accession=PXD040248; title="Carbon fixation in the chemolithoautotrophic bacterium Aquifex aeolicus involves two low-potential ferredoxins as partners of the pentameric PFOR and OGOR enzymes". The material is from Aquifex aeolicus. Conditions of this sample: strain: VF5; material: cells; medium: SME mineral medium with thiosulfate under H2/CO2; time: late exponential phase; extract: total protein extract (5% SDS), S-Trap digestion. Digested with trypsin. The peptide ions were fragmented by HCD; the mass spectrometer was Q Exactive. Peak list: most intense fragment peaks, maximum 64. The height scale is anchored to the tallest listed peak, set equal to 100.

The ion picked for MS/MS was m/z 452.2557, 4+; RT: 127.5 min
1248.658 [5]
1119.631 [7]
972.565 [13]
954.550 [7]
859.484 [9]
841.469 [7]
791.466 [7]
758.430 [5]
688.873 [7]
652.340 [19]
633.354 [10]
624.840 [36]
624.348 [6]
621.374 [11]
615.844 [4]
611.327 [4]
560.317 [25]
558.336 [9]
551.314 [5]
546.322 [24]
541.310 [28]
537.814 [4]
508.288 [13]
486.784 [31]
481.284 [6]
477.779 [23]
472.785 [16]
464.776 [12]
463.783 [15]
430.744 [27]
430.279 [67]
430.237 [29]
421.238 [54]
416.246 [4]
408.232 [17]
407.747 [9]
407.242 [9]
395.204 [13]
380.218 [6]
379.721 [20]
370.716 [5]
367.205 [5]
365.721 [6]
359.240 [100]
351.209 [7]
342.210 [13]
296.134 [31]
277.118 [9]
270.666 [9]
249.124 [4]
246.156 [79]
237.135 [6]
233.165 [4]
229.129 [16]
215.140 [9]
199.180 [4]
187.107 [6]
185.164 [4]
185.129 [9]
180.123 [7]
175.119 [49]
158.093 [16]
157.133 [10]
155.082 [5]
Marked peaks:
175.119 → y(1)
246.156 → y(2)
359.240 → y(3)
180.123 → y(3)++
430.279 → y(4)
558.336 → y(5)
296.134 → b(3)
395.204 → b(4)
508.288 → b(5)
621.374 → b(6)
758.430 → b(7)
379.721 → b(7)++
859.484 → b(8)
430.237 → b(8)++
972.565 → b(9)
486.784 → b(9)++
1119.631 → b(10)
560.317 → b(10)++
1248.658 → b(11)
624.840 → b(11)++
688.873 → b(12)++
158.093 → y(1)-NH3
229.129 → y(2)-NH3
342.210 → y(3)-NH3
541.310 → y(5)-NH3
370.716 → b(7)-H2O++
841.469 → b(8)-H2O
421.238 → b(8)-H2O++
954.550 → b(9)-H2O
477.779 → b(9)-H2O++
551.314 → b(10)-H2O++
615.844 → b(11)-H2O++
157.133 → AL-CO internal
185.129 → AL internal
215.140 → TL internal
237.135 → HV internal
249.124 → FE-CO internal
277.118 → FE internal
407.242 → GHVL internal
Putative peptide: TGHVLLHTLFEQALAR (almost certain, 99%)
Modifications: none
Theoretical neutral mass: 1804.9948 Da
Mass error: -0.6 ppm
Matched intensity: 77%
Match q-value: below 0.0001